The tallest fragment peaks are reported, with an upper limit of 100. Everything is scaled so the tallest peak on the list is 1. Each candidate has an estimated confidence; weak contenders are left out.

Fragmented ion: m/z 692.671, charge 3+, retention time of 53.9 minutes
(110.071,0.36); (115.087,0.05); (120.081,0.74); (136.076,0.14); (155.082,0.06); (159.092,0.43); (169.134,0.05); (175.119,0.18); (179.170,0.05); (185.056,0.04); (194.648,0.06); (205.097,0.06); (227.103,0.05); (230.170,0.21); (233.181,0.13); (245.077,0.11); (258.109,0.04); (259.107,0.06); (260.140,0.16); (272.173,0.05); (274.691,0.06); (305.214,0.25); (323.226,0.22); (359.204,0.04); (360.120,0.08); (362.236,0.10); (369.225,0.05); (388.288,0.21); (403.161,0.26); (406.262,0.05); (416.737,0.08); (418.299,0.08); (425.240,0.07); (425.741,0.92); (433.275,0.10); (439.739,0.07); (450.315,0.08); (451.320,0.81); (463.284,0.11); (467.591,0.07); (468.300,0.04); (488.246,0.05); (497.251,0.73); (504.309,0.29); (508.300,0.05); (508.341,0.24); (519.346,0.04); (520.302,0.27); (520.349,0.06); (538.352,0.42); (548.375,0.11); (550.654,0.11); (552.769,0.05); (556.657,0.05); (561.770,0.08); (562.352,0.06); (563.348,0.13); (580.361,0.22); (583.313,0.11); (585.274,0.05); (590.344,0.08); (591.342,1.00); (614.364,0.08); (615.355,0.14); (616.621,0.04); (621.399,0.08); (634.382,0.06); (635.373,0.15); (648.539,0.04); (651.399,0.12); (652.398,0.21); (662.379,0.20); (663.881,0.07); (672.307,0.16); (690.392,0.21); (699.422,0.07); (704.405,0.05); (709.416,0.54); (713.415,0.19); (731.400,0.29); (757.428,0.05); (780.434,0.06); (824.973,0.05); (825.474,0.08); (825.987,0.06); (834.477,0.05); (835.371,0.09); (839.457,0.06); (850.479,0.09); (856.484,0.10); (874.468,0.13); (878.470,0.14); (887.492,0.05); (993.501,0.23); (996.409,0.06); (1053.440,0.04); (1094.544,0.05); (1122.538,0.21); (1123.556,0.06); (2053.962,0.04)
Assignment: (tmtpro)-GTGAAS(ph)FDEFGNSK(tmtpro)
Probability: 99%
Mods: a TMTpro tag on the N-terminus, phosphorylation on S6 and a TMTpro tag on K14 | Calculated mass: 2074.9858 Da | Intensity explained: 39%
Peak annotations:
591.342,b4
451.320,y1
120.081,immonium F
709.416,y4
538.352,y2
731.400,b6-H3PO4
520.302,b3
305.214,cleaved tag
993.501,b8-H3PO4
652.398,y3
1122.538,b9-H3PO4
662.379,b5
635.373,y3-NH3
878.470,b7-H3PO4
563.348,a4
463.284,b2
856.484,y5
362.236,b1
839.457,y5-NH3
634.382,y3-H2O

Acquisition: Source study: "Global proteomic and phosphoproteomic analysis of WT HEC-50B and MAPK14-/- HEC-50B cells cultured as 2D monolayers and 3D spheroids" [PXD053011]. The sample was taken from Homo sapiens. Proteolysis was carried out with trypsin. Spectra were recorded on Orbitrap Exploris 480 using HCD fragmentation.